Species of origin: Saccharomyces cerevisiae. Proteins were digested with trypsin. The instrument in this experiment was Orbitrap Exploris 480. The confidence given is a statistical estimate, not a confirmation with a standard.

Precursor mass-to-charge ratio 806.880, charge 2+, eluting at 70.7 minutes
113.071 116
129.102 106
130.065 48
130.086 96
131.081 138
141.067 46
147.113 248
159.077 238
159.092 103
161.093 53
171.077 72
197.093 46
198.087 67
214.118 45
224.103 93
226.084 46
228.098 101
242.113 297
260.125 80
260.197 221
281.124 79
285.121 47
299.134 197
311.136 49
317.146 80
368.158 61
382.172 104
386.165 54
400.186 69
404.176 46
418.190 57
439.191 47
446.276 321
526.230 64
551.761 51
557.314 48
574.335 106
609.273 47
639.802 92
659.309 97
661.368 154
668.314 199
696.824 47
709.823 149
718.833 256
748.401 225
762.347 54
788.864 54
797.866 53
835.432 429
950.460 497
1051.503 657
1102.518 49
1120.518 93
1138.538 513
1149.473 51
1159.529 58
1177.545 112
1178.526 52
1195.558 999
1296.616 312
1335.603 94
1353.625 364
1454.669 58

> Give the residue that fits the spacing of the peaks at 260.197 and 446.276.
Spacing 186.079 -> tryptophan (W), residue mass 186.079.

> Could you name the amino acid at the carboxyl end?
K, that is, lysine.

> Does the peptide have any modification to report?
No, none to report.

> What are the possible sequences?
ASTGTGSTDSSSQWLK [high]

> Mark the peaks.
129.102 y1-H2O
130.086 y1-NH3
131.081 a2
141.067 b2-H2O
147.113 y1
159.077 b2
159.092 Imm-W
242.113 b3-H2O
260.125 b3
260.197 y2
299.134 b4-H2O
317.146 b4
400.186 b5-H2O
418.190 b5
446.276 y3
557.314 y4-NH3
574.335 y4
639.802 y12-H2O(2+)
661.368 y5
668.314 y13-H2O(2+)
718.833 y14-H2O(2+)
748.401 y6
762.347 y15-H2O(2+)
797.866 parent-H2O(2+)
835.432 y7
950.460 y8
1051.503 y9
1120.518 y10-H2O
1138.538 y10
1149.473 b13-H2O
1177.545 y11-H2O
1178.526 y11-NH3
1195.558 y11
1296.616 y12
1335.603 y13-H2O
1353.625 y13
1454.669 y14

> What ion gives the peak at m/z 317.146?
Identity of m/z 317.146: b4 - the first 4 residues (ASTG), charge 1+.

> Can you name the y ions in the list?
y1, y2, y3, y4, y5, y6, y7, y8, y9, y10, y11, y12, y13 and y14.